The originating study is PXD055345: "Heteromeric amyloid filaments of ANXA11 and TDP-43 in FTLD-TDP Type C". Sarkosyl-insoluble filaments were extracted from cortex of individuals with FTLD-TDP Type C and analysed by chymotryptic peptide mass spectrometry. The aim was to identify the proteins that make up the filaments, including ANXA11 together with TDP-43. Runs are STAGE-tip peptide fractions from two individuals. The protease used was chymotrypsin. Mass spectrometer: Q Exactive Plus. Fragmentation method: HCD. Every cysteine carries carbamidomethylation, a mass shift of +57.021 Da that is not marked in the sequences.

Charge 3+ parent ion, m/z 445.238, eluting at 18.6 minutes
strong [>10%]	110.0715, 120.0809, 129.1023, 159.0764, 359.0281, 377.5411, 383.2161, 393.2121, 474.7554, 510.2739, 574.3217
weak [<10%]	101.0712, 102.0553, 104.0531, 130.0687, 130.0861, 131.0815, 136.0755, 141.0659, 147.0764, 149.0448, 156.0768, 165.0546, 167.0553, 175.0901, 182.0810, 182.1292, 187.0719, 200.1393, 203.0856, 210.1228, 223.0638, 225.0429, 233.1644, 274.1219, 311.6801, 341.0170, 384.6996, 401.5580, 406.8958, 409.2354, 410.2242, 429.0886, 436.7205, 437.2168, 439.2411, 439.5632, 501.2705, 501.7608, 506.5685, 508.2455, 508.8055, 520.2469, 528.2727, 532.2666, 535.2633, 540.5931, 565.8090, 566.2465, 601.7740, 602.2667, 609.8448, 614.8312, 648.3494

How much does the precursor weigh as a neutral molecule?
Mass (neutral) 1332.692 Da, computed as (m/z − 1.00728) × 3.

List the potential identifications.
DAKASGRLGTRAM
Confidence in the match: 99%
Could also be: none

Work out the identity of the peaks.
104.0531 imm(M) | 159.0764 a2 | 187.0719 b2 | 203.0856 y2-H2O | 383.2161 y11+++ | 406.8958 y12+++ | 439.5632 precursor-NH3+++ | 474.7554 y9++ | 501.2705 y10-H2O++ | 501.7608 y10-NH3++ | 510.2739 y10++ | 535.2633 y5 | 565.8090 y11-NH3++ | 574.3217 y11++ | 609.8448 y12++ | 648.3494 y6